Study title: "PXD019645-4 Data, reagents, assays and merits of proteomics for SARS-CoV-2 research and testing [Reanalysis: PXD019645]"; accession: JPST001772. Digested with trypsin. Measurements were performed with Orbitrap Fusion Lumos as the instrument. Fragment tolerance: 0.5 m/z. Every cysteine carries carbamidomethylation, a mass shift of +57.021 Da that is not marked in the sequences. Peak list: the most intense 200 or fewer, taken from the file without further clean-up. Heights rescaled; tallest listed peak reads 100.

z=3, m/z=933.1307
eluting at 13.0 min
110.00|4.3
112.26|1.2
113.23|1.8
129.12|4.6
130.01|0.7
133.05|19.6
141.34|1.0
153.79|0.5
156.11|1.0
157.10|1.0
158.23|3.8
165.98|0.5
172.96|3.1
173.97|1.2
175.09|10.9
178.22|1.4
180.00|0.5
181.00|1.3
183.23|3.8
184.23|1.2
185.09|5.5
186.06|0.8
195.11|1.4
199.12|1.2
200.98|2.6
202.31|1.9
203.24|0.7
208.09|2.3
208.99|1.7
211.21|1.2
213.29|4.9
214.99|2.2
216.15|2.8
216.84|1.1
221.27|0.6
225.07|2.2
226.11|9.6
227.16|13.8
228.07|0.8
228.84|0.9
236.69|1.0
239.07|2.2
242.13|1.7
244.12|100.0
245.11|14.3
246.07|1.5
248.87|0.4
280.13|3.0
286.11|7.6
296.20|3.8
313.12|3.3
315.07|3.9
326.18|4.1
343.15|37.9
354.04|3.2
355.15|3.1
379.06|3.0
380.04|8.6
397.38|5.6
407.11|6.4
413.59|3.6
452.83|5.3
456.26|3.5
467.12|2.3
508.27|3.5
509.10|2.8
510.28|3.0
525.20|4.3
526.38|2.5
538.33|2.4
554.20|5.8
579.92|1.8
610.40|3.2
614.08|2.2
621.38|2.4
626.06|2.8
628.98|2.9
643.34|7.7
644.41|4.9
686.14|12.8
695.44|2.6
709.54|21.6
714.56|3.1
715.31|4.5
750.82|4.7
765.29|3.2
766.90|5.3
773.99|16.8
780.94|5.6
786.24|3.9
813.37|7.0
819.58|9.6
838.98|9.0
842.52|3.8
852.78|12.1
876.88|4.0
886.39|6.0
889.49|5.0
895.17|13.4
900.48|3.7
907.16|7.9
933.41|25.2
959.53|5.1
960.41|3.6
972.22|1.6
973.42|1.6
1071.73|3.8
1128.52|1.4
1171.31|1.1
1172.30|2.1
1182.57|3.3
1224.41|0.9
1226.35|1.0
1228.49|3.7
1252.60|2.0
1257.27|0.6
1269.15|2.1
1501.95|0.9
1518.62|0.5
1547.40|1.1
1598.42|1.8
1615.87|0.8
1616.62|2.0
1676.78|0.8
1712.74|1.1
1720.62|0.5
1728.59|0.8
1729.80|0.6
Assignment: DQVLSLSHEIEECRSELEVLQQR, probability 99%
PTMs: only the fixed ones
Molecular formula: C116H193N35O43S
Theoretical neutral mass: 2796.3712 Da
Precursor mass error: -0.3 ppm
Backbone bonds with an ion: 11 of 22
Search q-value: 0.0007
Stretches of unproven order: D1-Q2, S5-L6, I10-E11, C13-E18, V19-Q22
Ions assigned: [(244.12, "b2"), (343.15, "b3"), (709.54, "y11^2"), (773.99, "y12^2"), (227.16, "b2-17"), (895.17, "y14^2"), (686.14, "y16^3"), (175.09, "y1"), (819.58, "y20^3"), (226.11, "b2-18"), (643.34, "y5"), (286.11, "y2-17"), (959.53, "y15^2"), (525.20, "b5-18"), (110.00, "H immonium"), (326.18, "b3-17"), (315.07, "a3"), (1071.73, "y17^2"), (456.26, "b4")]